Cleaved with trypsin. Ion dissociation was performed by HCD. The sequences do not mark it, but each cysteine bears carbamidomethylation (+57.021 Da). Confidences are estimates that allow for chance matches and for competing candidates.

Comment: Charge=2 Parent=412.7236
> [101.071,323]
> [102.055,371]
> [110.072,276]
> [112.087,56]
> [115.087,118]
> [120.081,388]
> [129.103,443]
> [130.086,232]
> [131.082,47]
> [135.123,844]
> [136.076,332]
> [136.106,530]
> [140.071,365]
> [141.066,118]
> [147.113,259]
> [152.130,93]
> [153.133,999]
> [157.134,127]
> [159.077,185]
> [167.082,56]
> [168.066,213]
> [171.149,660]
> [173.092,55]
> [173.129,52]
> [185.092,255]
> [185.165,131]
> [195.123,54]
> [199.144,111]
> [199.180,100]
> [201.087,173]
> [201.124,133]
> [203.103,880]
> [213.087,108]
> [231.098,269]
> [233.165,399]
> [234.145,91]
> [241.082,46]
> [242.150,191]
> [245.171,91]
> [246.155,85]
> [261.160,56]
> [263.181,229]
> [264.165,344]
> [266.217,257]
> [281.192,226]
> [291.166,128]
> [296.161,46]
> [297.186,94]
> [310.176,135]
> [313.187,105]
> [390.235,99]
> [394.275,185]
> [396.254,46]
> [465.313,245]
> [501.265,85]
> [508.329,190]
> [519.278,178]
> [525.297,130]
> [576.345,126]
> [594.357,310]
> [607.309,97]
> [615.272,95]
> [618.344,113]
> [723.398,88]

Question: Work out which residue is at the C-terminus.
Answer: Lysine, symbol K.

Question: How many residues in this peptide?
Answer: The peptide has 7 residues.

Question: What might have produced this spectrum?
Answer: TEEALQK[Label:13C(6)]
Match probability: 0.90
Runners-up: none

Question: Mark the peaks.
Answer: 153.133: y1, 281.192: y2, 394.275: y3, 465.313: y4, 594.357: y5, 723.398: y6, 231.098: b2, 135.123: y1-H2O, 136.106: y1-NH3, 263.181: y2-H2O, 264.165: y2-NH3, 576.345: y5-H2O, 213.087: b2-H2O, 203.103: a2, 313.187: ALQ internal, 101.071: imm(Q), 102.055: imm(E)

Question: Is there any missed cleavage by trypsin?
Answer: None.

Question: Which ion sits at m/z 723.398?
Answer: mz=723.398; ion=y6; description=the last 6 residues (EEALQK), charge 1+

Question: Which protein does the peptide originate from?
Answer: F-actin-uncapping protein LRRC16A (Carmil1, Q6EDY6), residues 654 to 660.